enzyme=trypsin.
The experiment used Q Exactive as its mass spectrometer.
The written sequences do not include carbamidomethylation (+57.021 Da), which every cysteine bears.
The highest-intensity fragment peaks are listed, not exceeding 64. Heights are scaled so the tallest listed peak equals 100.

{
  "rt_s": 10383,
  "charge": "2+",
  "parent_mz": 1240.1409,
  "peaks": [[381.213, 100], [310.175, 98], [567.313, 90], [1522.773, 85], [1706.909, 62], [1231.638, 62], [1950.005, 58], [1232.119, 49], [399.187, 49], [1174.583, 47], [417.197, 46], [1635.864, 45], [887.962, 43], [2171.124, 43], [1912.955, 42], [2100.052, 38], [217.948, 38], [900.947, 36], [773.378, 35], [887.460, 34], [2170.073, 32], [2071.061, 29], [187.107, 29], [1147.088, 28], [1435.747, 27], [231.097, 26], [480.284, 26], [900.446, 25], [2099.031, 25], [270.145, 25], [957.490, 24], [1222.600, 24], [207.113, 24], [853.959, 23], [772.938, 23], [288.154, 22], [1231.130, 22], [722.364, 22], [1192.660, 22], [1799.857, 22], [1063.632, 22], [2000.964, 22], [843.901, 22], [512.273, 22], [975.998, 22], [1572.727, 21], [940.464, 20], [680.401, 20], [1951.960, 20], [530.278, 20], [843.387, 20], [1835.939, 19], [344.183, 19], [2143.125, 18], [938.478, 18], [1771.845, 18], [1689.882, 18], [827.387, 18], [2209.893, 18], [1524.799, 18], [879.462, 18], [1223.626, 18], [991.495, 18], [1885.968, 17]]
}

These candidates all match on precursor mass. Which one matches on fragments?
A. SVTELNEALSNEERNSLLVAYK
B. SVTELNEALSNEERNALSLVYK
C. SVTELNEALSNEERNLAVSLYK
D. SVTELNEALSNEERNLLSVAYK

Answer: D
Matched ions (b and y): 23 for A, 21 for B, 23 for C and 28 for D.

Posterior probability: 0.99
Assignments: 310.18 = y2 +YK; 381.21 = y3 +A; 480.28 = y4 +V; 567.31 = y5 +S; 680.40 = y6 +L; 1063.63 = y9 +RNL; 1192.66 = y10 +E; 1435.75 = y12 +NE; 1522.77 = y13 +S; 1635.86 = y14 +L; 1706.91 = y15 +A; 853.96 = y15^2; 1835.94 = y16 +E; 1950.01 = y17 +N; 1147.09 = y20^2 +TEL; 187.11 = b2 +SV; 288.15 = b3 +T; 417.20 = b4 +E; 530.28 = b5 +L; 773.38 = b7 +NE; 957.49 = b9 +AL; 1572.73 = b14; 843.90 = b15^2 +N; 1799.86 = b16 +L; 900.45 = b16^2; 1912.96 = b17 +L; 2099.03 = b19 +SV; 2170.07 = b20 +A; 1689.88 = y15-NH3; 270.15 = b3-H2O; 399.19 = b4-H2O; 512.27 = b5-H2O; 827.39 = b8-NH3; 940.46 = b9-NH3; 991.50 = b18-H2O^2; 2071.06 = a19; 1231.13 = precursor-H2O^2; 1231.64 = precursor-NH3^2; 231.10 = int TE; 344.18 = int TEL; 900.95 = b16^2 M+1